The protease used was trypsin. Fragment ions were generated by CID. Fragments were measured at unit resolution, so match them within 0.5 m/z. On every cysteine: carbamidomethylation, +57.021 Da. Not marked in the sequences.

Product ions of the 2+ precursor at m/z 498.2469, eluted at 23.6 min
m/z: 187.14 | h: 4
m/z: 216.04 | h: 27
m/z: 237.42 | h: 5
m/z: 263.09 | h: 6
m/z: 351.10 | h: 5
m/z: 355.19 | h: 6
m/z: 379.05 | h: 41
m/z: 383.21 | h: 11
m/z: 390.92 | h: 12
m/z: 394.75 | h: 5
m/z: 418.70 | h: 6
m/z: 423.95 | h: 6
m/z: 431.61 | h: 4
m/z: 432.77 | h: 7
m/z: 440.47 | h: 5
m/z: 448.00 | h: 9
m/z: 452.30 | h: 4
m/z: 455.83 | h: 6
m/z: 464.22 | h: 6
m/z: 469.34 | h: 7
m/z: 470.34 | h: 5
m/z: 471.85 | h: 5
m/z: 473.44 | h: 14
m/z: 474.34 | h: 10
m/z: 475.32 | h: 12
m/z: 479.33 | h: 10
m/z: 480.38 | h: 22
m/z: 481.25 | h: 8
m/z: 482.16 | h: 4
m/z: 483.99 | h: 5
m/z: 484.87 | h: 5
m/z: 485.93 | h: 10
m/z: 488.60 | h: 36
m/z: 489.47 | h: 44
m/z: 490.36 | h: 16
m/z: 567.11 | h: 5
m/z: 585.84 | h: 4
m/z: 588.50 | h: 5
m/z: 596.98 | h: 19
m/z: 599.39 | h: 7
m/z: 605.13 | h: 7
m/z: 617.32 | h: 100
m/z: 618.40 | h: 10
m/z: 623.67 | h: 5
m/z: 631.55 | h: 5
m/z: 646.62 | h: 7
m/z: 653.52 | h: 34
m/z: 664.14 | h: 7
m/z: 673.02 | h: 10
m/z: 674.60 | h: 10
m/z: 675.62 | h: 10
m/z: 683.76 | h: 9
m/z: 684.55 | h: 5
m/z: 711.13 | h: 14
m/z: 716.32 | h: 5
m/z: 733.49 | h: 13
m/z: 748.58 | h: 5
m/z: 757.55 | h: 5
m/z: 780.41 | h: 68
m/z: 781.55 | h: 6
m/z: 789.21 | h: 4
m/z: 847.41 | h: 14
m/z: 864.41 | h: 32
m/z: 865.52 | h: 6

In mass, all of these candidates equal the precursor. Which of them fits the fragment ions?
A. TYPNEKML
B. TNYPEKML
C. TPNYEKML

Answer: B, TNYPEKML.

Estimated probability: 99%
Identified fragments:
263.09	y2
617.32	y5
780.41	y6
390.92	y6²⁺
448.00	y7²⁺
216.04	b2
379.05	b3
733.49	b6
864.41	b7
599.39	y5-H2O
716.32	b6-NH3
847.41	b7-NH3
351.10	a3
489.47	precursor-H2O²⁺
618.40	y5 isotope
781.55	y6 isotope
865.52	b7 isotope